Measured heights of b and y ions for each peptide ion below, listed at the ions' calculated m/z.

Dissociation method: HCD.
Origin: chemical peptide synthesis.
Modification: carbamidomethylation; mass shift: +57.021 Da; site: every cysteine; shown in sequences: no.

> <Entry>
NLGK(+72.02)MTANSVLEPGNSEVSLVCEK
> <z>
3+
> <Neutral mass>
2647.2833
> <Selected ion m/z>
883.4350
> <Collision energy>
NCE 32
m/z (Th) | Int. | Ion
---: | ---: | ---:
147.11 | 77 | y1
218.60 | 3 | y3^2
228.13 | 48 | b2
276.16 | 64 | y2
285.16 | 19 | b3
394.70 | 4 | b7^2
485.27 | 83 | b4
495.24 | 48 | b9^2
535.25 | 23 | y4
544.77 | 2 | b10^2
601.32 | 8 | b11^2
616.31 | 34 | b5
648.34 | 3 | y5
714.36 | 1 | b13^2
717.36 | 31 | b6
724.34 | 3 | y13^2
735.37 | 6 | y6
780.88 | 1 | y14^2
788.40 | 38 | b7
902.44 | 14 | b8
930.95 | 14 | y17^2
957.47 | 14 | b18^2
963.48 | 7 | y8
989.47 | 100 | b9
1017.00 | 5 | y19^2
1057.53 | 4 | b20^2
1088.54 | 43 | b10
1164.56 | 8 | y10
1201.62 | 15 | b11
1221.58 | 21 | y11
1330.67 | 17 | b12
1484.74 | 2 | b14
END

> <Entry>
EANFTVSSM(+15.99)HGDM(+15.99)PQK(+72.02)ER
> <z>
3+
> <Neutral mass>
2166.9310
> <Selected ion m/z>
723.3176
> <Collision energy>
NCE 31
m/z (Th) | Int. | Ion
---: | ---: | ---:
175.12 | 29 | y1
201.09 | 43 | b2
304.16 | 13 | y2
315.13 | 48 | b3
365.20 | 3 | y5^2
438.72 | 1 | y6^2
462.20 | 11 | b4
504.28 | 13 | y3
524.74 | 1 | y8^2
563.25 | 2 | b5
593.27 | 27 | y9^2
632.34 | 1 | y4
666.79 | 12 | y10^2
710.30 | 23 | y11^2
729.39 | 47 | y5
749.35 | 1 | b7
753.82 | 95 | y12^2
803.35 | 55 | y13^2
836.38 | 2 | b8
853.88 | 100 | y14^2
876.42 | 21 | y6
927.41 | 33 | y15^2
932.90 | 1 | b16^2
983.41 | 1 | b9
984.43 | 22 | y16^2
991.45 | 9 | y7
1019.95 | 1 | y17^2
1048.47 | 28 | y8
1177.49 | 1 | b11
1185.53 | 11 | y9
1332.57 | 1 | y10
1419.60 | 1 | y11
1506.63 | 1 | y12
END

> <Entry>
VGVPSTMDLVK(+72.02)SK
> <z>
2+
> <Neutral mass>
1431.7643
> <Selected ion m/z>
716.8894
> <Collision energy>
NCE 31
m/z (Th) | Int. | Ion
---: | ---: | ---:
147.11 | 65 | y1
157.10 | 72 | b2
234.14 | 29 | y2
256.17 | 15 | b3
353.22 | 2 | b4
434.26 | 30 | y3
440.25 | 1 | b5
589.31 | 100 | y10^2
646.41 | 20 | y5
672.34 | 20 | b7
761.44 | 28 | y6
892.48 | 14 | y7
900.45 | 13 | b9
993.53 | 30 | y8
999.52 | 5 | b10
1080.56 | 20 | y9
1177.61 | 60 | y10
1199.63 | 1 | b11
END

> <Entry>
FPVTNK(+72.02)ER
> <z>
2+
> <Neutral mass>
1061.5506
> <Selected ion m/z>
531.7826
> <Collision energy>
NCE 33
m/z (Th) | Int. | Ion
---: | ---: | ---:
175.12 | 28 | y1
245.13 | 17 | b2
304.16 | 6 | y2
344.20 | 3 | b3
409.72 | 2 | y6^2
445.24 | 2 | b4
458.25 | 54 | y7^2
504.28 | 6 | y3
618.32 | 18 | y4
719.37 | 100 | y5
818.44 | 66 | y6
915.49 | 24 | y7
END

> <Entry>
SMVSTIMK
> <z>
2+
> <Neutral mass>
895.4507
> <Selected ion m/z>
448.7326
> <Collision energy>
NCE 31
m/z (Th) | Int. | Ion
---: | ---: | ---:
147.11 | 11 | y1
219.08 | 46 | b2
278.15 | 33 | y2
318.15 | 3 | b3
339.70 | 1 | y6^2
391.24 | 8 | y3
405.18 | 1 | b4
405.22 | 1 | y7^2
492.29 | 23 | y4
579.32 | 58 | y5
678.39 | 100 | y6
809.43 | 3 | y7
END

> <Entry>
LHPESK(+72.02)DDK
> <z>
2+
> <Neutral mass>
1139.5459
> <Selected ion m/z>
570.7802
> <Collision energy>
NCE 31
m/z (Th) | Int. | Ion
---: | ---: | ---:
147.11 | 4 | y1
251.15 | 88 | b2
262.14 | 8 | y2
348.20 | 1 | b3
377.17 | 3 | y3
382.70 | 1 | b6^2
397.18 | 1 | y6^2
445.71 | 7 | y7^2
477.25 | 1 | b4
514.24 | 15 | y8^2
577.28 | 2 | y4
664.31 | 10 | y5
764.39 | 1 | b6
793.36 | 4 | y6
879.42 | 1 | b7
890.41 | 100 | y7
994.45 | 1 | b8
1027.47 | 1 | y8
END